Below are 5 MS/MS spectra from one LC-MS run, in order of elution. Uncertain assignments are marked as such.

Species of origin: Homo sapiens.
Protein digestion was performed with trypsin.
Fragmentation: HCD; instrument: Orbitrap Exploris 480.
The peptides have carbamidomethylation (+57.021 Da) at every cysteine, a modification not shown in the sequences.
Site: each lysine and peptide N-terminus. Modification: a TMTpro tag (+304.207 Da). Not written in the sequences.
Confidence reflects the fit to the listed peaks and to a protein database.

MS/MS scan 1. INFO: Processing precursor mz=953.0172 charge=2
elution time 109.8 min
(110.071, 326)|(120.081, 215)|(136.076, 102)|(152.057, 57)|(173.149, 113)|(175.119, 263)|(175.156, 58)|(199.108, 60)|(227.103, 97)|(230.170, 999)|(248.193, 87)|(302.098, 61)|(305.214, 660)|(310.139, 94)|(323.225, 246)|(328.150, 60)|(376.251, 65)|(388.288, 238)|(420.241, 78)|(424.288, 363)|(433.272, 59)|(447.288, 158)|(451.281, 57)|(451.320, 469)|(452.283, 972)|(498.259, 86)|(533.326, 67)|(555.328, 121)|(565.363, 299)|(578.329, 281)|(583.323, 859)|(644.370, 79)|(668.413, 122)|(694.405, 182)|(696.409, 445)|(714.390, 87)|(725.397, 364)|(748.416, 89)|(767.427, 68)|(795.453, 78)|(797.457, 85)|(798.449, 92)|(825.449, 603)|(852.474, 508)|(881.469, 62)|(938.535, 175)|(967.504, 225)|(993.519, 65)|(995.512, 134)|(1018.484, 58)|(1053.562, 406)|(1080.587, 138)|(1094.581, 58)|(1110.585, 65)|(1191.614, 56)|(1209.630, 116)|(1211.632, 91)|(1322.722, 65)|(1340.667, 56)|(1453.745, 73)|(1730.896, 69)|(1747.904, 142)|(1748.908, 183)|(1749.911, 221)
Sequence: FMIELDGTENK - 0.99
Chemical formula: C72[13C]14H139N15[15N]4O26S; Theoretical neutral mass: 1904.0210 Da; Cleavages seen: 10 of 10; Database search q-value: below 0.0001; Protein match: Beta-enolase (ENO3, P13929)
Peak assignments:
(110.071, 326) ?|(120.081, 215) imm F|(136.076, 102) ?|(152.057, 57) ?|(173.149, 113) ?|(175.119, 263) ?|(175.156, 58) ?|(199.108, 60) ?|(227.103, 97) ?|(230.170, 999) ?|(248.193, 87) ?|(302.098, 61) ?|(305.214, 660) tag ion|(310.139, 94) ?|(323.225, 246) ?|(328.150, 60) ?|(376.251, 65) ?|(388.288, 238) ?|(420.241, 78) ?|(424.288, 363) a1|(433.272, 59) ?|(447.288, 158) ?|(451.281, 57) ?|(451.320, 469) y1|(452.283, 972) b1|(498.259, 86) ?|(533.326, 67) ?|(555.328, 121) a2|(565.363, 299) y2|(578.329, 281) ?|(583.323, 859) b2|(644.370, 79) ?|(668.413, 122) a3|(694.405, 182) y3|(696.409, 445) b3|(714.390, 87) ?|(725.397, 364) ?|(748.416, 89) ?|(767.427, 68) ?|(795.453, 78) y4|(797.457, 85) a4|(798.449, 92) ?|(825.449, 603) b4|(852.474, 508) y5|(881.469, 62) ?|(938.535, 175) b5|(967.504, 225) y6|(993.519, 65) ?|(995.512, 134) ?|(1018.484, 58) ?|(1053.562, 406) b6|(1080.587, 138) y7|(1094.581, 58) ?|(1110.585, 65) b7|(1191.614, 56) y8-H2O|(1209.630, 116) y8|(1211.632, 91) b8|(1322.722, 65) y9|(1340.667, 56) b9|(1453.745, 73) y10|(1730.896, 69) ?|(1747.904, 142) ?|(1748.908, 183) ?|(1749.911, 221) ?

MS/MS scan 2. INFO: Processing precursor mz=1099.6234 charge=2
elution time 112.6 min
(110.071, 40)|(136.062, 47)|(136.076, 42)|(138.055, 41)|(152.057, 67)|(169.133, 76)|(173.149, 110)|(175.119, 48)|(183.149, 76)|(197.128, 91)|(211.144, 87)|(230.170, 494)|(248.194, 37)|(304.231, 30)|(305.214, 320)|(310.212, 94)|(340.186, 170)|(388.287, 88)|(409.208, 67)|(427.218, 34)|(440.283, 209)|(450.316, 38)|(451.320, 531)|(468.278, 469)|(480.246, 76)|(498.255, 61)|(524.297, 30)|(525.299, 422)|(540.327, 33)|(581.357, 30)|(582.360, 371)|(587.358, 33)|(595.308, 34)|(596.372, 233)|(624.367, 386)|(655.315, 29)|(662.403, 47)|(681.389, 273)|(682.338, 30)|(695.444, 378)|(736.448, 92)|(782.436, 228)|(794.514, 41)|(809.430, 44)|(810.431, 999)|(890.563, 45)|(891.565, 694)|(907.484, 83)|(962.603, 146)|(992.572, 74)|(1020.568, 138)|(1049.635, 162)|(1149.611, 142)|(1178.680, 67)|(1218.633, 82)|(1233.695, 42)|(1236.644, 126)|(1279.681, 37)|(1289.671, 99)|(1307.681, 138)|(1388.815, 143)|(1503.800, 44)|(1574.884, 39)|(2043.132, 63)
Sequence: YGVGEPLESAPVLMK - 0.99
Chemical formula: C88[13C]14H166N18[15N]4O28S; Theoretical neutral mass: 2197.2314 Da; Cleavages seen: 14 of 14; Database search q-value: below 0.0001; Protein match: Titin (TTN, Q8WZ42)
Peak assignments:
(110.071, 40) ?|(136.062, 47) ?|(136.076, 42) imm Y|(138.055, 41) ?|(152.057, 67) ?|(169.133, 76) int. PV-CO|(173.149, 110) ?|(175.119, 48) ?|(183.149, 76) int. PL-CO|(197.128, 91) int. PV|(211.144, 87) int. PL|(230.170, 494) ?|(248.194, 37) ?|(304.231, 30) ?|(305.214, 320) tag ion|(310.212, 94) int. PVL|(340.186, 170) int. EPL|(388.287, 88) ?|(409.208, 67) ?|(427.218, 34) int. PLES|(440.283, 209) a1|(450.316, 38) ?|(451.320, 531) y1|(468.278, 469) b1|(480.246, 76) ?|(498.255, 61) int. PLESA|(524.297, 30) ?|(525.299, 422) b2|(540.327, 33) ?|(581.357, 30) ?|(582.360, 371) y2|(587.358, 33) ?|(595.308, 34) int. PLESAP|(596.372, 233) a3|(624.367, 386) b3|(655.315, 29) ?|(662.403, 47) ?|(681.389, 273) b4|(682.338, 30) ?|(695.444, 378) y3|(736.448, 92) ?|(782.436, 228) a5|(794.514, 41) y4|(809.430, 44) ?|(810.431, 999) b5|(890.563, 45) ?|(891.565, 694) y5|(907.484, 83) b6|(962.603, 146) y6|(992.572, 74) a7|(1020.568, 138) b7|(1049.635, 162) y7|(1149.611, 142) b8|(1178.680, 67) y8|(1218.633, 82) b9-H2O|(1233.695, 42) ?|(1236.644, 126) b9|(1279.681, 37) a10|(1289.671, 99) b10-H2O|(1307.681, 138) b10|(1388.815, 143) y10|(1503.800, 44) b12|(1574.884, 39) y12|(2043.132, 63) ?

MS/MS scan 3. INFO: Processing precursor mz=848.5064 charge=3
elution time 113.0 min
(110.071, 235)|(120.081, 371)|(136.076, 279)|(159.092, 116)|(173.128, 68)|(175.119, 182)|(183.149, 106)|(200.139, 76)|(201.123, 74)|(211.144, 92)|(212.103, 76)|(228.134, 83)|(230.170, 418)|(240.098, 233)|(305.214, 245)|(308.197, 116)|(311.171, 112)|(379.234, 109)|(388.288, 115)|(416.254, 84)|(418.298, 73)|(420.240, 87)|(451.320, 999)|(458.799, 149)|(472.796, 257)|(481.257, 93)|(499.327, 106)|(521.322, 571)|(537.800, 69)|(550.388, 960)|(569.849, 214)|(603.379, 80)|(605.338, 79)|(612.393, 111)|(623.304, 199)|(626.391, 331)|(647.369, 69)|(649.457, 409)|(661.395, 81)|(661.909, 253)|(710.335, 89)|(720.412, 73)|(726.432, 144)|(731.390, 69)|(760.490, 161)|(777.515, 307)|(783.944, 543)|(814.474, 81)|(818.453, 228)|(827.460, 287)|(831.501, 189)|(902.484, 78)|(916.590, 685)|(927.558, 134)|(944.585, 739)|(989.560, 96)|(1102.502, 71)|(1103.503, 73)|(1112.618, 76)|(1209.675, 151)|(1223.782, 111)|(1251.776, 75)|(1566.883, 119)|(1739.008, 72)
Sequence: RAELGLPPLAEDSIQVVK - 0.99
Chemical formula: C102[13C]14H197N25[15N]4O33; Theoretical neutral mass: 2542.4980 Da; Cleavages seen: 14 of 17; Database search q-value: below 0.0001; Protein match: Striatin-interacting protein 2 (STRIP2, Q9ULQ0)
Peak assignments:
(110.071, 235) ?|(120.081, 371) ?|(136.076, 279) ?|(159.092, 116) ?|(173.128, 68) int. SI-CO|(175.119, 182) ?|(183.149, 106) int. LP-CO|(200.139, 76) int. QV-CO|(201.123, 74) int. SI|(211.144, 92) int. LP|(212.103, 76) ?|(228.134, 83) int. QV|(230.170, 418) ?|(240.098, 233) ?|(305.214, 245) tag ion|(308.197, 116) int. LPP|(311.171, 112) ?|(379.234, 109) b4-NH3++|(388.288, 115) ?|(416.254, 84) b5++|(418.298, 73) ?|(420.240, 87) ?|(451.320, 999) y1|(458.799, 149) ?|(472.796, 257) b6++|(481.257, 93) ?|(499.327, 106) ?|(521.322, 571) b7++|(537.800, 69) ?|(550.388, 960) y2|(569.849, 214) b8++|(603.379, 80) ?|(605.338, 79) ?|(612.393, 111) ?|(623.304, 199) int. PPLAED|(626.391, 331) b9++|(647.369, 69) ?|(649.457, 409) y3|(661.395, 81) b3|(661.909, 253) b10++|(710.335, 89) ?|(720.412, 73) ?|(726.432, 144) b11++|(731.390, 69) ?|(760.490, 161) y4-NH3|(777.515, 307) y4|(783.944, 543) b12++|(814.474, 81) b5-NH3|(818.453, 228) b13-H2O++|(827.460, 287) b13++|(831.501, 189) b5|(902.484, 78) ?|(916.590, 685) a6|(927.558, 134) b6-NH3|(944.585, 739) b6|(989.560, 96) ?|(1102.502, 71) ?|(1103.503, 73) ?|(1112.618, 76) ?|(1209.675, 151) ?|(1223.782, 111) a9|(1251.776, 75) b9|(1566.883, 119) b12|(1739.008, 72) ?
Looks chimeric with: EQISIGGLAYPPLPLHEGPPR (3+, m/z 849.14): y1 175.119, y8 902.484, b7 989.560, y10 1112.618, y11 1209.675

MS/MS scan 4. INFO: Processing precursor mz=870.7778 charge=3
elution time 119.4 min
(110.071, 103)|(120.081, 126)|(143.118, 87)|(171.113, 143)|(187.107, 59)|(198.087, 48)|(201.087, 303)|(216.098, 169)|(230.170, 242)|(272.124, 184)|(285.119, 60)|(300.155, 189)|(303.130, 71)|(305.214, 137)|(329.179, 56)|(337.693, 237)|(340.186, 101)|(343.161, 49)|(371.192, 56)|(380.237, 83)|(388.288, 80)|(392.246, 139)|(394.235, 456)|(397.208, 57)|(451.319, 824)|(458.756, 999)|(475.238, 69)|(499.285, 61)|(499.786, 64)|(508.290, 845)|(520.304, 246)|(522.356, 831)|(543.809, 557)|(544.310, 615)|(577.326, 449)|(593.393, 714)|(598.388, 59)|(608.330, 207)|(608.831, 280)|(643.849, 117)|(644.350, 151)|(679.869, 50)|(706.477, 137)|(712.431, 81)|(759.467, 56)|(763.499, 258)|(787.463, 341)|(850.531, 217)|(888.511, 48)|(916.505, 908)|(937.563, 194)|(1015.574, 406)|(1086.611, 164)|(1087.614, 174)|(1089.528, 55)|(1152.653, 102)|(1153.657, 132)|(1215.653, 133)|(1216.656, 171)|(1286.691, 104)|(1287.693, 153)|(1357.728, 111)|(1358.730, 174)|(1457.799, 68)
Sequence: WASENGASVEGFEMVNFK - 0.60
Peak assignments:
(110.071, 103) ?|(120.081, 126) imm F|(143.118, 87) ?|(171.113, 143) ?|(187.107, 59) ?|(198.087, 48) ?|(201.087, 303) ?|(216.098, 169) ?|(230.170, 242) ?|(272.124, 184) ?|(285.119, 60) ?|(300.155, 189) ?|(303.130, 71) ?|(305.214, 137) tag ion|(329.179, 56) ?|(337.693, 237) ?|(340.186, 101) ?|(343.161, 49) ?|(371.192, 56) ?|(380.237, 83) ?|(388.288, 80) ?|(392.246, 139) ?|(394.235, 456) ?|(397.208, 57) ?|(451.319, 824) y1|(458.756, 999) ?|(475.238, 69) ?|(499.285, 61) ?|(499.786, 64) ?|(508.290, 845) ?|(520.304, 246) ?|(522.356, 831) ?|(543.809, 557) ?|(544.310, 615) b2-H2O|(577.326, 449) ?|(593.393, 714) ?|(598.388, 59) y2|(608.330, 207) ?|(608.831, 280) ?|(643.849, 117) ?|(644.350, 151) ?|(679.869, 50) ?|(706.477, 137) ?|(712.431, 81) y3|(759.467, 56) ?|(763.499, 258) ?|(787.463, 341) ?|(850.531, 217) ?|(888.511, 48) ?|(916.505, 908) ?|(937.563, 194) ?|(1015.574, 406) ?|(1086.611, 164) ?|(1087.614, 174) ?|(1089.528, 55) b8-H2O|(1152.653, 102) ?|(1153.657, 132) ?|(1215.653, 133) ?|(1216.656, 171) ?|(1286.691, 104) ?|(1287.693, 153) ?|(1357.728, 111) ?|(1358.730, 174) ?|(1457.799, 68) ?
Looks chimeric with: SQGPLEVAEAAVSQSSGLAAK (3+, m/z 870.15): b2 520.304, y2 522.356, b3 577.326, y3 593.393, y4 706.477, y5 763.499, b5 787.463, y6 850.531, b6 916.505, y7 937.563, b7 1015.574, b8 1086.611, y9 1152.653, b9 1215.653, b10 1286.691, b11 1357.728

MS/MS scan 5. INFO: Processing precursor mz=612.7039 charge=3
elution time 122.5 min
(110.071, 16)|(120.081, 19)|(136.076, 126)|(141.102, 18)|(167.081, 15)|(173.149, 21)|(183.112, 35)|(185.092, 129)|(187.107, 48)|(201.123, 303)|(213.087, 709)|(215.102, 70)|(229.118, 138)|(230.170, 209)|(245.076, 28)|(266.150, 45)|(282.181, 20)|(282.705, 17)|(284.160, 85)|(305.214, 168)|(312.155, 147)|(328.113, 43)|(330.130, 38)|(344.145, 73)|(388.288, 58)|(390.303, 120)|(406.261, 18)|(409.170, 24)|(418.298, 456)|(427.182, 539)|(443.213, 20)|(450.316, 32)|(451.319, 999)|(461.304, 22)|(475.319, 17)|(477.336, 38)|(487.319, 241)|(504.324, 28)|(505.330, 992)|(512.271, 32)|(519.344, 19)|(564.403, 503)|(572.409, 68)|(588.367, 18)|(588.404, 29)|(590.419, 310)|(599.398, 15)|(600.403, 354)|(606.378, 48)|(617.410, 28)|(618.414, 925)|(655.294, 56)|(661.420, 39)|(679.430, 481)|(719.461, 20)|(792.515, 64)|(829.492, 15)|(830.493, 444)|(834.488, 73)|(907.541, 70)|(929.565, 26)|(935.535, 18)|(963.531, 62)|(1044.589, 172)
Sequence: ISIPDVDLDLK - 0.99
Chemical formula: C71[13C]14H144N14[15N]4O25; Theoretical neutral mass: 1835.0901 Da; Cleavages seen: 9 of 10; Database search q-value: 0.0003; Protein match: Neuroblast differentiation-associated protein AHNAK (AHNAK, Q09666)
Peak assignments:
(110.071, 16) ?|(120.081, 19) ?|(136.076, 126) ?|(141.102, 18) ?|(167.081, 15) ?|(173.149, 21) ?|(183.112, 35) int. SI-H2O|(185.092, 129) int. PD-CO|(187.107, 48) int. DV-CO|(201.123, 303) int. SI|(213.087, 709) int. PD|(215.102, 70) int. DV|(229.118, 138) int. DL|(230.170, 209) ?|(245.076, 28) ?|(266.150, 45) ?|(282.181, 20) ?|(282.705, 17) y2++|(284.160, 85) ?|(305.214, 168) tag ion|(312.155, 147) int. PDV|(328.113, 43) ?|(330.130, 38) int. DVD|(344.145, 73) int. DLD|(388.288, 58) ?|(390.303, 120) a1|(406.261, 18) ?|(409.170, 24) ?|(418.298, 456) b1|(427.182, 539) int. PDVD|(443.213, 20) int. DVDL|(450.316, 32) ?|(451.319, 999) y1|(461.304, 22) ?|(475.319, 17) ?|(477.336, 38) a2|(487.319, 241) b2-H2O|(504.324, 28) ?|(505.330, 992) b2|(512.271, 32) ?|(519.344, 19) ?|(564.403, 503) y2|(572.409, 68) ?|(588.367, 18) ?|(588.404, 29) ?|(590.419, 310) a3|(599.398, 15) ?|(600.403, 354) b3-H2O|(606.378, 48) ?|(617.410, 28) ?|(618.414, 925) b3|(655.294, 56) int. PDVDLD|(661.420, 39) y3-H2O|(679.430, 481) y3|(719.461, 20) ?|(792.515, 64) y4|(829.492, 15) ?|(830.493, 444) b5|(834.488, 73) ?|(907.541, 70) y5|(929.565, 26) b6|(935.535, 18) ?|(963.531, 62) ?|(1044.589, 172) b7